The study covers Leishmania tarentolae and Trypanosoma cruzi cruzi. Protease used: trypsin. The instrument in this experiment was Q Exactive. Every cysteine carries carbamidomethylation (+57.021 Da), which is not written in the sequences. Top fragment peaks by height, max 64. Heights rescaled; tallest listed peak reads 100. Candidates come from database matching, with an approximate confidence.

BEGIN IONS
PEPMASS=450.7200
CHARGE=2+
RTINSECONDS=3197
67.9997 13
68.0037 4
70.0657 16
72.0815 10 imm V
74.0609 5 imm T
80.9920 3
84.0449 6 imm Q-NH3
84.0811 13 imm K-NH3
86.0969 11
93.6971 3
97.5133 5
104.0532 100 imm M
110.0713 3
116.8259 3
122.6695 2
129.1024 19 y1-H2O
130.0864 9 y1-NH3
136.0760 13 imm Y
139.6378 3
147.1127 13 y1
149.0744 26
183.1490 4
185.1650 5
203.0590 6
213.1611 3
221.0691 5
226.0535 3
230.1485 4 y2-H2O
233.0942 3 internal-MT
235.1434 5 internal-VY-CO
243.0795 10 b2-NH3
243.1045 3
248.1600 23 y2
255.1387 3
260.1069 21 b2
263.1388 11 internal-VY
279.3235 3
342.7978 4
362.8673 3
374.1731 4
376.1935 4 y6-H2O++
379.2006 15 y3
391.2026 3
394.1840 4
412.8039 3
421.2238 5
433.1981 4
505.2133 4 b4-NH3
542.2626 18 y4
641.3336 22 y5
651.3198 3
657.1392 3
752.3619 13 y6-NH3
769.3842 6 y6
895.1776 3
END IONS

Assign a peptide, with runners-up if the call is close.
MQVYMTK, probability 99%

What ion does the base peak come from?
Peak m/z 104.0532 -> imm M: the immonium ion of methionine.

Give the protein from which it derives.
Uncharacterized protein (C3747_21g175, A0A2V2X7T2, Trypanosoma cruzi), residues 633 to 639 (shared; other genes: 3).